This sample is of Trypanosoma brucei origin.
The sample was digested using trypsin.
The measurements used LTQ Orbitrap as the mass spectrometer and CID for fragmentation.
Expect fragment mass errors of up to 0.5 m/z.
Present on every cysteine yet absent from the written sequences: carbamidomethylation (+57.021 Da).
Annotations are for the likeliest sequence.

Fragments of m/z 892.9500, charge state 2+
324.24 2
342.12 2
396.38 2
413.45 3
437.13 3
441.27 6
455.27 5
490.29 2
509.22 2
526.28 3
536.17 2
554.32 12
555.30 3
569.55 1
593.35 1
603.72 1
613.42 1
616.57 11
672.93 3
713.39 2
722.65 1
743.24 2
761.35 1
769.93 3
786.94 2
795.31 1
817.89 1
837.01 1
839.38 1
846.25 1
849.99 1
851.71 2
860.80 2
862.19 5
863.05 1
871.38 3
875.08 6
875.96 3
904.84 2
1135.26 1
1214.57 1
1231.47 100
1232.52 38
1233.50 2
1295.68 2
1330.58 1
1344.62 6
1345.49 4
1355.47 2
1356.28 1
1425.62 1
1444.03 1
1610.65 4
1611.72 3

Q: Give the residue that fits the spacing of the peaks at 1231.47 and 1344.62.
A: The spacing of 113.15 matches leucine or isoleucine (L/I), whose residue mass is 113.08.

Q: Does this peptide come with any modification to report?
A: No.

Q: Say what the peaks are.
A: 1231.47 (y10) | 616.57 (y10^2) | 1344.62 (y11) | 672.93 (y11^2) | 786.94 (y13^2) | 342.12 (b3) | 441.27 (b4) | 554.32 (b5) | 1295.68 (b11) | 1610.65 (b14) | 536.17 (b5-H2O) | 526.28 (a5) | 555.30 (b5 isotope) | 1232.52 (y10 isotope) | 1345.49 (y11 isotope) | 1611.72 (b14 isotope)

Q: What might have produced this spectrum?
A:
  LVEVIPQCNEIEGER | 99%

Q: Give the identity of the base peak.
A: m/z 1231.47, ion y10, the last 10 residues (PQCNEIEGER), charge 1+.